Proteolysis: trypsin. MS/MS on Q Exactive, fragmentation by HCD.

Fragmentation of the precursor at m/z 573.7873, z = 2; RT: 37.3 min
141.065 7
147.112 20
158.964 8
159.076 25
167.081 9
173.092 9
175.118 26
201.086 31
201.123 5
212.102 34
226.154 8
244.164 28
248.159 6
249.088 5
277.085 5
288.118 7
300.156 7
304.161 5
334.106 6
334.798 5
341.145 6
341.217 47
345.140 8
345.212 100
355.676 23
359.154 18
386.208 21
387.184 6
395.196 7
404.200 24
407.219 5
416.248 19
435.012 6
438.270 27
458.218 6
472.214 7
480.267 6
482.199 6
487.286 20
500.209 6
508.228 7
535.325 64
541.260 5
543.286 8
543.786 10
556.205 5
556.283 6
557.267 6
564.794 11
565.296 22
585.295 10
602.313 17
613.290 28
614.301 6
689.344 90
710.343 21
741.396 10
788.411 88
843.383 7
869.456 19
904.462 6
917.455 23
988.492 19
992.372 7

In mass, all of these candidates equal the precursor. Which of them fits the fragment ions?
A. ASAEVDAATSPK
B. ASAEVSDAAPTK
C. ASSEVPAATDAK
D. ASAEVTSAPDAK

B, peptide ASAEVSDAAPTK. Per candidate, the matched b and y ions number 9 for A, 12 for B, 3 for C and 8 for D.

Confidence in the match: 99%
Peaks accounted for: 345.212 y3; 689.344 y7; 788.411 y8; 212.102 b3-18; 201.086 int(AE); 159.076 b2; 917.455 y9; 487.286 y5; 147.112 y1; 988.492 y10; 416.248 y4; 359.154 b4; 602.313 y6; 173.092 int(AE-28); 345.140 int(SDAA); 288.118 int(SAE); 141.065 b2-18; 300.156 int(AEV); 341.145 b4-18; 248.159 y2; 387.184 int(SAEV)